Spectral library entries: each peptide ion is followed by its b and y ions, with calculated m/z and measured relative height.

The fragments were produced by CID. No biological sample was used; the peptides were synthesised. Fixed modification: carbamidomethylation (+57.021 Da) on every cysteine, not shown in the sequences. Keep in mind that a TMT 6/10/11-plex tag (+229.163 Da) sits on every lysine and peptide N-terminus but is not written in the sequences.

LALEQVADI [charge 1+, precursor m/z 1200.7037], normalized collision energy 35
mz:343.254 ab:2.0 b1
mz:414.291 ab:9.0 b2
mz:527.375 ab:12.0 b3
mz:656.418 ab:28.0 b4
mz:784.477 ab:60.0 b5
mz:883.545 ab:67.0 b6
mz:954.582 ab:43.0 b7
mz:1069.609 ab:100.0 b8

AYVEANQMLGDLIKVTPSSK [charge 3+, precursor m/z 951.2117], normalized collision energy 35
mz:301.207 ab:8.0 b1
mz:376.276 ab:15.0 y1
mz:463.308 ab:11.0 y2
mz:464.271 ab:21.0 b2
mz:550.340 ab:6.0 y3
mz:563.339 ab:23.0 b3
mz:602.887 ab:27.0 y7++
mz:647.393 ab:87.0 y4
mz:659.429 ab:15.0 y8++
mz:692.382 ab:38.0 b4
mz:715.971 ab:78.0 y9++
mz:748.440 ab:63.0 y5
mz:763.419 ab:19.0 b5
mz:773.484 ab:12.0 y10++
mz:801.995 ab:25.0 y11++
mz:847.509 ab:43.0 y6
mz:858.537 ab:18.0 y12++
mz:877.462 ab:17.0 b6
mz:924.057 ab:24.0 y13++
mz:988.087 ab:11.0 y14++
mz:1003.063 ab:100.0 b14++
mz:1005.520 ab:26.0 b7
mz:1045.108 ab:23.0 y15++
mz:1052.597 ab:79.0 b15++
mz:1080.627 ab:48.0 y16++
mz:1103.121 ab:77.0 b16++
mz:1136.561 ab:24.0 b8
mz:1145.148 ab:31.0 y17++
mz:1151.648 ab:1.0 b17++
mz:1195.164 ab:23.0 b18++
mz:1204.767 ab:30.0 y7
mz:1238.680 ab:5.0 b19++
mz:1249.645 ab:15.0 b9
mz:1276.214 ab:31.0 y19++
mz:1306.666 ab:6.0 b10
mz:1317.851 ab:11.0 y8
mz:1421.693 ab:41.0 b11
mz:1430.935 ab:6.0 y9
mz:1534.777 ab:7.0 b12
mz:1545.962 ab:2.0 y10
mz:1602.983 ab:7.0 y11
mz:1647.861 ab:9.0 b13
mz:1716.067 ab:2.0 y12

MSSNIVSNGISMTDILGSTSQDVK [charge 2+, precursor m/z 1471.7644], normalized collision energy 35
mz:448.243 ab:5.0 b2
mz:475.344 ab:65.0 y2
mz:535.275 ab:2.0 b3
mz:590.371 ab:19.0 y3
mz:649.318 ab:48.0 b4
mz:718.430 ab:16.0 y4
mz:762.402 ab:79.0 b5
mz:805.462 ab:21.0 y5
mz:861.470 ab:73.0 b6
mz:906.509 ab:18.0 y6
mz:948.502 ab:17.0 b7
mz:993.541 ab:20.0 y7
mz:1050.563 ab:100.0 y8
mz:1062.545 ab:35.0 b8
mz:1091.067 ab:1.0 y19++
mz:1119.567 ab:39.0 b9
mz:1163.647 ab:68.0 y9
mz:1204.631 ab:18.0 y21++
mz:1232.651 ab:56.0 b10
mz:1276.731 ab:93.0 y10
mz:1291.663 ab:5.0 y23++
mz:1319.683 ab:28.0 b11
mz:1391.758 ab:27.0 y11
mz:1450.723 ab:5.0 b12
mz:1492.806 ab:20.0 y12
mz:1551.771 ab:7.0 b13
mz:1623.846 ab:14.0 y13
mz:1666.798 ab:77.0 b14
mz:1710.878 ab:67.0 y14
mz:1779.882 ab:23.0 b15
mz:1823.962 ab:9.0 y15
mz:1880.984 ab:15.0 y16
mz:1892.966 ab:24.0 b16
mz:1949.987 ab:7.0 b17
mz:1995.027 ab:13.0 y17

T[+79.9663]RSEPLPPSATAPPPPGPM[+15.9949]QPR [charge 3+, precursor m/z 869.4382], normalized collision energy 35
mz:400.230 ab:5.0 y3
mz:411.184 ab:1.0 b1
mz:448.226 ab:16.0 y8++
mz:496.753 ab:14.0 y9++
mz:545.279 ab:88.0 y10++
mz:547.266 ab:2.0 y4
mz:594.305 ab:2.0 b8++
mz:631.322 ab:3.0 y12++
mz:637.821 ab:5.0 b9++
mz:644.318 ab:4.0 y5
mz:654.317 ab:2.0 b3
mz:666.840 ab:1.0 y13++
mz:673.339 ab:4.0 b10++
mz:701.340 ab:26.0 y6
mz:710.356 ab:31.0 y14++
mz:723.863 ab:7.0 b11++
mz:758.882 ab:9.0 y15++
mz:759.382 ab:56.0 b12++
mz:783.360 ab:7.0 b4
mz:798.393 ab:22.0 y7
mz:807.908 ab:63.0 b13++
mz:856.435 ab:2.0 b14++
mz:880.413 ab:2.0 b5
mz:895.445 ab:21.0 y8
mz:904.961 ab:2.0 b15++
mz:912.477 ab:3.0 y18++
mz:976.999 ab:1.0 y19++
mz:981.998 ab:1.0 b17++
mz:992.498 ab:24.0 y9
mz:993.497 ab:44.0 b6
mz:1089.551 ab:100.0 y10
mz:1090.550 ab:48.0 b7
mz:1098.565 ab:3.0 y21++
mz:1160.588 ab:7.0 y11
mz:1168.071 ab:2.0 b20++
mz:1187.602 ab:1.0 b8
mz:1216.598 ab:6.0 b21++
mz:1261.636 ab:3.0 y12
mz:1332.673 ab:3.0 y13
mz:1419.705 ab:9.0 y14
mz:1516.758 ab:2.0 y15
mz:1517.756 ab:20.0 b12
mz:1613.810 ab:2.0 y16

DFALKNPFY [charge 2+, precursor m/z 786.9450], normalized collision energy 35
mz:329.150 ab:2.0 y2
mz:345.197 ab:20.0 b1
mz:426.202 ab:6.0 y3
mz:492.266 ab:12.0 b2
mz:517.326 ab:34.0 b5++
mz:540.245 ab:7.0 y4
mz:541.316 ab:2.0 y7++
mz:563.303 ab:17.0 b3
mz:574.347 ab:59.0 b6++
mz:614.850 ab:2.0 y8++
mz:622.874 ab:27.0 b7++
mz:676.387 ab:15.0 b4
mz:696.408 ab:100.0 b8++
mz:897.503 ab:18.0 y5
mz:1010.587 ab:11.0 y6
mz:1033.645 ab:14.0 b5
mz:1081.624 ab:10.0 y7
mz:1147.688 ab:20.0 b6
mz:1228.693 ab:15.0 y8

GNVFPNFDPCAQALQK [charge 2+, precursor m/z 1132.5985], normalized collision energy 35
mz:376.276 ab:11.0 y1
mz:401.235 ab:9.0 b2
mz:500.303 ab:25.0 b3
mz:504.334 ab:6.0 y2
mz:572.821 ab:1.0 y8++
mz:617.418 ab:8.0 y3
mz:630.334 ab:2.0 y9++
mz:647.371 ab:64.0 b4
mz:688.456 ab:9.0 y4
mz:744.424 ab:1.0 b5
mz:809.416 ab:3.0 y12++
mz:816.514 ab:4.0 y5
mz:858.467 ab:9.0 b6
mz:882.951 ab:2.0 y13++
mz:887.551 ab:9.0 y6
mz:989.506 ab:1.0 y15++
mz:1005.536 ab:7.0 b7
mz:1047.582 ab:4.0 y7
mz:1120.562 ab:58.0 b8
mz:1144.635 ab:100.0 y8
mz:1259.661 ab:13.0 y9
mz:1377.646 ab:2.0 b10
mz:1406.730 ab:6.0 y10
mz:1448.683 ab:3.0 b11
mz:1520.773 ab:5.0 y11
mz:1576.742 ab:2.0 b12
mz:1617.826 ab:38.0 y12
mz:1647.779 ab:3.0 b13
mz:1764.894 ab:9.0 y13
mz:1888.921 ab:7.0 b15

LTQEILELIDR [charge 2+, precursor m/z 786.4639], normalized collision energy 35
mz:290.146 ab:2.0 y2
mz:343.254 ab:31.0 b1
mz:403.230 ab:4.0 y3
mz:444.302 ab:16.0 b2
mz:500.787 ab:2.0 y8++
mz:516.314 ab:59.0 y4
mz:564.817 ab:1.0 y9++
mz:572.361 ab:19.0 b3
mz:645.357 ab:11.0 y5
mz:701.403 ab:77.0 b4
mz:758.441 ab:21.0 y6
mz:814.487 ab:68.0 b5
mz:871.525 ab:40.0 y7
mz:927.571 ab:43.0 b6
mz:1000.567 ab:22.0 y8
mz:1056.614 ab:100.0 b7
mz:1128.626 ab:22.0 y9
mz:1169.698 ab:38.0 b8
mz:1229.674 ab:75.0 y10
mz:1282.782 ab:14.0 b9
mz:1397.809 ab:67.0 b10

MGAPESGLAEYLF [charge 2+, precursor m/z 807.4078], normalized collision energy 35
mz:279.170 ab:15.4 y2
mz:361.211 ab:15.4 b1
mz:418.232 ab:7.7 b2
mz:442.234 ab:23.1 y3
mz:489.269 ab:92.3 b3
mz:571.276 ab:15.4 y4
mz:642.313 ab:53.8 y5
mz:715.365 ab:100.0 b5
mz:755.397 ab:84.6 y6
mz:859.418 ab:15.4 b7
mz:899.451 ab:30.8 y8
mz:972.502 ab:53.8 b8
mz:1028.494 ab:15.4 y9
mz:1043.539 ab:38.5 b9
mz:1125.546 ab:53.8 y10
mz:1172.582 ab:76.9 b10
mz:1253.605 ab:7.7 y12
mz:1335.645 ab:53.8 b11